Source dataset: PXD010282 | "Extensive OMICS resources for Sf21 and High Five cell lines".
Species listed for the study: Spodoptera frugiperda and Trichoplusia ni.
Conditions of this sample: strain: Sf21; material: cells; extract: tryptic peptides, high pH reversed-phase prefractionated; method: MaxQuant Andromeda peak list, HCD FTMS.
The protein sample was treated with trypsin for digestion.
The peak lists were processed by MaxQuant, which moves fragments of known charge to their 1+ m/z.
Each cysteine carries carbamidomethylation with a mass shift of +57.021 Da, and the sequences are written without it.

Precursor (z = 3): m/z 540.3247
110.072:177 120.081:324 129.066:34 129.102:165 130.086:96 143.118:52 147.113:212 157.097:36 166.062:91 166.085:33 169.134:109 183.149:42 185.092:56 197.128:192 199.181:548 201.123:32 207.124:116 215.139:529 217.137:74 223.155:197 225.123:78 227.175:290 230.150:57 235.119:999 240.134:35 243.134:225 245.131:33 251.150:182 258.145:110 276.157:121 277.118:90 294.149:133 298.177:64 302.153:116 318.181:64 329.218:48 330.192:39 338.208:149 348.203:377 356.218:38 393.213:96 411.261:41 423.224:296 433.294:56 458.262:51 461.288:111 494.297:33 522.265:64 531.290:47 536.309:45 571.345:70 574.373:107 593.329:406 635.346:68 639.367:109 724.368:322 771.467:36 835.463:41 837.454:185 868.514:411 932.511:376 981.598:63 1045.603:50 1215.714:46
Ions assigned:
147.113 y1 +K
294.149 y2 +M(ox)
393.213 y3 +V
522.265 y4 +E
635.346 y5 +L
318.181 y5++
835.463 y7 +SI
932.511 y8 +P
1045.603 y9 +I
227.175 b2 +IL
574.373 b5 +IPH
129.102 y1-H2O
130.086 y1-NH3
230.150 y2-CH4SO
277.118 y2-NH3
329.218 y3-CH4SO
458.262 y4-CH4SO
571.345 y5-CH4SO
771.467 y7-CH4SO
868.514 y8-CH4SO
981.598 y9-CH4SO
1215.714 y11-CH4SO
199.181 a2
298.177 internal-IPS
338.208 internal-ILE-H2O
348.203 internal-IPH
356.218 internal-ILE
411.261 internal-IPSI
461.288 internal-LIPH
110.072 imm H
Likeliest peptide: ILIPHIPSILEVM(ox)K
Estimated confidence: 99%
Modified residues: oxidation on M13
Formula: C76H131N17O19S
Monoisotopic mass: 1617.9528 Da
Matched intensity: 44%
Cleavages seen: 9 of 13
Observed mass: 1617.952 Da